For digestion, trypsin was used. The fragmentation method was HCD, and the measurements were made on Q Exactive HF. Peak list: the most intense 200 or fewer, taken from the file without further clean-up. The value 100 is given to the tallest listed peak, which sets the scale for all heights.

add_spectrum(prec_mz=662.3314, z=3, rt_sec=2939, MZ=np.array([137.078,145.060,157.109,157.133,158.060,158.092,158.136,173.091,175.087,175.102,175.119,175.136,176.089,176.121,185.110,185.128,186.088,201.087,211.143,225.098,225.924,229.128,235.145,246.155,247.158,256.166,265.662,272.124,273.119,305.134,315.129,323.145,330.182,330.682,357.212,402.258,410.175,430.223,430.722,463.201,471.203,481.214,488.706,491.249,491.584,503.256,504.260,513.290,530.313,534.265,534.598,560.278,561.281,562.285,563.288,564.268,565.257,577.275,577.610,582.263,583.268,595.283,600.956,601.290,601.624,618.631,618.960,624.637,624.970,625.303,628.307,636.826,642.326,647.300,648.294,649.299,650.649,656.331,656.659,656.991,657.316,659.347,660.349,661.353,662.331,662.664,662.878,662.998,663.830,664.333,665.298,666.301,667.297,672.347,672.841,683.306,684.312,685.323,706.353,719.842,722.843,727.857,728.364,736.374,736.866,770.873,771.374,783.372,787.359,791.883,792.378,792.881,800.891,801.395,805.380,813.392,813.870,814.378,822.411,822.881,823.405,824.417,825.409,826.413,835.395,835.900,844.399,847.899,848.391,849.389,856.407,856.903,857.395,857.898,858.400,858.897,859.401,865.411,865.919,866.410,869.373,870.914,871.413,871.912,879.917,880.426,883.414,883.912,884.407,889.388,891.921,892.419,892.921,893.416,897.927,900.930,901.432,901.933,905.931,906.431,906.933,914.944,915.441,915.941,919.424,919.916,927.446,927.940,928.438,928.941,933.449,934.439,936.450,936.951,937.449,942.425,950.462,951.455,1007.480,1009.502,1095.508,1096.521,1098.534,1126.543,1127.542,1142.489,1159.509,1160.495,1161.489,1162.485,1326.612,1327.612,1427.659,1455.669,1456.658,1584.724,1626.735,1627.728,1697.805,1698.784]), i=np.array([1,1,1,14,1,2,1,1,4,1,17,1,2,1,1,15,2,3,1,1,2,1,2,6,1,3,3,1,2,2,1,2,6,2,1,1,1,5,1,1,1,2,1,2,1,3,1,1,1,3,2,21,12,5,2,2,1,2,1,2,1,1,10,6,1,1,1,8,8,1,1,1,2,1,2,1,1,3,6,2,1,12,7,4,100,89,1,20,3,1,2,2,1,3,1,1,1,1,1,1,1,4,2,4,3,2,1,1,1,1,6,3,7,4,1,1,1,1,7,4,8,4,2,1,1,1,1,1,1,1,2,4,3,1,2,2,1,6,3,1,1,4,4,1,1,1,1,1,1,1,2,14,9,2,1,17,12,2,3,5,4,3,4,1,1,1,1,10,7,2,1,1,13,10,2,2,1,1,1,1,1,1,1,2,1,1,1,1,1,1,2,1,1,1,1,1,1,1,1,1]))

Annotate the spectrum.
175.12 is y1, 402.26 is y3, 530.31 is y4, 265.66 is y4(2+), 659.35 is y5, 330.18 is y5(2+), 430.22 is y7(2+), 636.83 is y10(2+), 672.35 is y11(2+), 736.37 is y12(2+), 800.89 is y13(2+), 865.41 is y14(2+), 577.28 is y14(3+), 900.93 is y15(2+), 600.96 is y15(3+), 936.45 is y16(2+), 624.64 is y16(3+), 185.13 is b2, 256.17 is b3, 1126.54 is b10, 1326.61 is b12, 1455.67 is b13, 792.38 is b14(2+), 905.93 is b16(2+), 157.11 is y1-18, 158.09 is y1-17, 513.29 is y4-17, 642.33 is y5-17, 628.31 is y10-17(2+), 727.86 is y12-17(2+), 791.88 is y13-18(2+), 856.41 is y14-18(2+), 856.90 is y14-17(2+), 891.92 is y15-18(2+), 892.42 is y15-17(2+), 927.45 is y16-18(2+), 927.94 is y16-17(2+), 823.41 is b8-18, 783.37 is b14-18(2+), 157.13 is a2, 656.33 is prec-18(3+), 656.66 is prec-17(3+), 662.33 is prec(3+), 173.09 is internal AE-28, 201.09 is internal AE, 272.12 is internal AAE, 158.14 is a2 iso1, 176.12 is y1 iso1, 330.68 is y5(2+) iso1, 430.72 is y7(2+) iso1, 577.61 is y14(3+) iso1, 601.29 is y15(3+) iso1, 601.62 is y15(3+) iso2, 624.97 is y16(3+) iso1, 625.30 is y16(3+) iso2, 656.99 is prec-17(3+) iso1, 660.35 is y5 iso1, 661.35 is y5 iso2, 662.66 is prec(3+) iso1, 663.00 is prec(3+) iso2, 728.36 is y12-17(2+) iso1, 792.88 is b14(2+) iso1, 801.40 is y13(2+) iso1, 865.92 is y14(2+) iso1, 892.92 is y15-17(2+) iso1, 893.42 is y15-17(2+) iso2, 901.43 is y15(2+) iso1, 901.93 is y15(2+) iso2, 906.43 is b16(2+) iso1, 906.93 is b16(2+) iso2, 928.44 is y16-17(2+) iso1, 928.94 is y16-17(2+) iso2, 936.95 is y16(2+) iso1, 937.45 is y16(2+) iso2, 1127.54 is b10 iso1, 1327.61 is b12 iso1

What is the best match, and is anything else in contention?
LAAEEQAQREAEEQARR
Estimated probability: 98%